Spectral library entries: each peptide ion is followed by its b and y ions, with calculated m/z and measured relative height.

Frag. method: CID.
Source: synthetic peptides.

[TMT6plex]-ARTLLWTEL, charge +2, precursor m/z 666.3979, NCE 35
1200.69: 30 = b8,
1071.65: 90 = b7,
1031.59: 20 = y8,
970.60: 200 = b6,
784.52: 200 = b5,
671.44: 30 = b4,
600.85: 1000 = b8^2,
558.36: 20 = b3,
548.27: 20 = y4,
536.33: 270 = b7^2,
485.81: 160 = b6^2,
457.31: 30 = b2,
392.77: 50 = b5^2,
362.19: 20 = y3,
336.22: 10 = b4^2

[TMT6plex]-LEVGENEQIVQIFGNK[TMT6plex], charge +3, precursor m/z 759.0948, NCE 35
1468.78: 20 = b11,
1340.73: 133 = b10,
1241.66: 133 = b9,
1147.70: 10 = y8,
1128.57: 122 = b8,
1034.62: 61 = y7,
1000.51: 41 = b7,
967.02: 20 = y15^2,
935.55: 143 = y6,
902.49: 10 = y14^2,
871.47: 31 = b6,
852.96: 10 = y13^2,
824.45: 10 = y12^2,
807.49: 204 = y5,
702.91: 31 = y10^2,
694.41: 908 = y4,
638.38: 20 = y9^2,
628.39: 235 = b4,
574.36: 20 = y8^2,
571.37: 61 = b3,
547.34: 1000 = y3,
517.81: 41 = y7^2,
490.32: 347 = y2,
472.30: 61 = b2,
468.28: 71 = y6^2,
404.25: 20 = y5^2,
376.28: 245 = y1,
347.71: 10 = y4^2,
343.25: 31 = b1

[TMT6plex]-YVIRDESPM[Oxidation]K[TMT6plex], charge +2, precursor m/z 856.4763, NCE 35
1336.68: 65 = b9,
1319.72: 52 = y9,
1220.65: 39 = y8,
1107.57: 39 = y7,
1092.59: 286 = b7,
1005.56: 831 = b6,
951.47: 104 = y6,
876.51: 1000 = b5,
836.44: 325 = y5,
761.49: 247 = b4,
707.40: 338 = y4,
668.84: 26 = b9^2,
660.36: 26 = y9^2,
620.36: 143 = y3,
605.39: 104 = b3,
523.31: 13 = y2,
492.30: 130 = b2,
393.23: 117 = b1,
376.28: 195 = y1

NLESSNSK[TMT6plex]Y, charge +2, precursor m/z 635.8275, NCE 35
1043.52: 462 = y7,
914.48: 1000 = y6,
827.45: 355 = y5,
740.41: 333 = y4,
732.32: 118 = b7,
645.28: 43 = b6,
626.37: 634 = y3,
578.81: 118 = y8^2,
545.29: 893 = b8^2,
539.34: 355 = y2,
531.24: 129 = b5,
522.26: 452 = y7^2,
457.74: 32 = y6^2,
444.21: 140 = b4,
414.23: 75 = y5^2,
357.18: 387 = b3,
228.13: 312 = b2,
182.08: 11 = y1

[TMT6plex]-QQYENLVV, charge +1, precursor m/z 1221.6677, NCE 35
1104.59: 1000 = b7,
1005.52: 740 = b6,
892.44: 300 = b5,
864.45: 20 = y7,
778.39: 170 = b4,
649.35: 70 = b3,
486.29: 60 = b2,
358.23: 10 = b1

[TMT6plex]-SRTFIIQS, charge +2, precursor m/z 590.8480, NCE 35
947.59: 271 = b6,
864.49: 24 = y7,
834.50: 153 = b5,
721.42: 47 = b4,
607.34: 24 = y5,
574.35: 153 = b3,
538.33: 1000 = b7^2,
474.30: 259 = b6^2,
473.30: 82 = b2,
460.28: 271 = y4,
432.75: 24 = y7^2,
417.76: 141 = b5^2,
361.21: 82 = b4^2,
347.19: 47 = y3,
317.20: 24 = b1,
234.11: 59 = y2

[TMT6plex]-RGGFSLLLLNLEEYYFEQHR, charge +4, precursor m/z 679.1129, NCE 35
1300.56: 30 = y9,
1201.63: 50 = b18^2,
1186.75: 10 = b9,
1171.52: 80 = y8,
1137.60: 40 = b17^2,
1073.67: 40 = b8,
1073.08: 10 = b16^2,
1042.47: 120 = y7,
999.55: 210 = b15^2,
990.51: 10 = y15^2,
960.58: 30 = b7,
933.97: 20 = y14^2,
918.02: 440 = b14^2,
879.41: 260 = y6,
877.43: 50 = y13^2,
847.50: 100 = b6,
836.49: 880 = b13^2,
820.89: 40 = y12^2,
776.73: 30 = y19^3,
771.96: 390 = b12^2,
764.35: 60 = y11^2,
757.72: 90 = y18^3,
738.71: 20 = y17^3,
734.41: 20 = b5,
716.35: 350 = y5,
707.33: 350 = y10^2,
689.69: 30 = y16^3,
660.68: 100 = y15^3,
650.78: 1000 = y9^2,
647.38: 90 = b4,
622.98: 80 = y14^3,
593.88: 300 = b9^2,
586.26: 140 = y8^2,
585.29: 30 = y13^3,
569.28: 170 = y4,
547.59: 20 = y12^3,
537.34: 280 = b8^2,
521.74: 100 = y7^2,
509.90: 30 = y11^3,
480.80: 160 = b7^2,
471.89: 60 = y10^3,
440.24: 140 = y3,
434.19: 20 = y9^3,
424.25: 50 = b6^2,
386.27: 20 = b1,
367.71: 10 = b5^2,
358.68: 70 = y5^2,
312.18: 50 = y2

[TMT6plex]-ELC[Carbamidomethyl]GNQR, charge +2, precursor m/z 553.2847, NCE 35
931.45: 729 = b6,
803.39: 706 = b5,
747.36: 1000 = y6,
689.35: 412 = b4,
634.27: 482 = y5,
632.33: 977 = b3,
474.24: 565 = y4,
472.30: 694 = b2,
417.22: 106 = y3,
374.18: 24 = y6^2,
359.21: 765 = b1,
303.18: 153 = y2,
175.12: 282 = y1

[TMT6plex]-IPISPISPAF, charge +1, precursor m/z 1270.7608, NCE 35
1105.68: 340 = b9,
1034.64: 20 = b8,
937.59: 870 = b7,
928.51: 1000 = y9,
850.56: 420 = b6,
737.48: 20 = b5,
718.38: 170 = y7,
640.42: 470 = b4,
631.34: 300 = y6,
553.39: 230 = b3,
440.31: 30 = b2,
421.21: 50 = y4

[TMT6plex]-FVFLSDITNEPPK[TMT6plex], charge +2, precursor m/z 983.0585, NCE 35
1589.84: 74 = b12,
1588.88: 84 = y12,
1492.79: 63 = b11,
1489.81: 147 = y11,
1395.74: 1000 = b10,
1342.74: 95 = y10,
1266.69: 200 = b9,
1229.66: 253 = y9,
1152.65: 105 = b8,
1142.63: 95 = y8,
1051.60: 200 = b7,
1027.60: 316 = y7,
938.52: 842 = b6,
914.51: 263 = y6,
823.49: 105 = b5,
813.47: 95 = y5,
794.94: 105 = y12^2,
745.41: 21 = y11^2,
736.46: 263 = b4,
699.42: 53 = y4,
671.87: 32 = y10^2,
623.38: 274 = b3,
615.33: 11 = y9^2,
571.82: 211 = y8^2,
570.38: 979 = y3,
476.31: 189 = b2,
473.33: 242 = y2,
457.76: 21 = y6^2,
377.24: 200 = b1,
376.28: 600 = y1

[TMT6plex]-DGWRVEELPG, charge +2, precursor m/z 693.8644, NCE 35
1214.64: 240 = b8,
1101.55: 170 = b7,
1042.53: 200 = y9,
985.51: 20 = y8,
972.51: 30 = b6,
843.47: 20 = b5,
799.43: 30 = y7,
744.40: 30 = b4,
656.35: 130 = b9^2,
643.33: 20 = y6,
607.82: 1000 = b8^2,
588.30: 50 = b3,
551.28: 880 = b7^2,
486.76: 310 = b6^2,
422.24: 30 = b5^2,
402.22: 20 = b2,
345.20: 140 = b1,
286.18: 10 = y3

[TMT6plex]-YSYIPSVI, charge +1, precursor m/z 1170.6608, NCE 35
1039.57: 280 = b7,
940.50: 110 = b6,
853.47: 20 = b5,
756.41: 1000 = b4,
643.33: 640 = b3,
480.27: 160 = b2,
415.26: 10 = y4,
393.23: 50 = b1